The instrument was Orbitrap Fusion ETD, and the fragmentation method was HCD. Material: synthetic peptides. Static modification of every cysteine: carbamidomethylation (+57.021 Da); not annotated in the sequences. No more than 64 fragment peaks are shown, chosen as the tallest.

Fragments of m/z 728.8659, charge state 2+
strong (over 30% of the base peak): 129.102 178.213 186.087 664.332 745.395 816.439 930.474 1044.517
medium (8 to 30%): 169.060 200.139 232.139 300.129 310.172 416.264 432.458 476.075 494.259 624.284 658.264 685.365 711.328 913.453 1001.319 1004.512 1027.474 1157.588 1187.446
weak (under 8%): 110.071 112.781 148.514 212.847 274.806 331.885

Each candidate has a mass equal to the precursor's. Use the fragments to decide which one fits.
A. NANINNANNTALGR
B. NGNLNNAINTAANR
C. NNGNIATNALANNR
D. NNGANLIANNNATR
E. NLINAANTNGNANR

A
Match counts for b and y ions: 9 for A, 0 for B, 0 for C, 0 for D and 0 for E.

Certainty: very strong, 99%
Annotated peaks:
232.14 y2
416.26 y4
745.40 y7
816.44 y8
930.47 y9
1044.52 y10
1157.59 y11
186.09 b2
300.13 b3
913.45 y9-NH3
1027.47 y10-NH3
169.06 b2-NH3
624.28 b6-NH3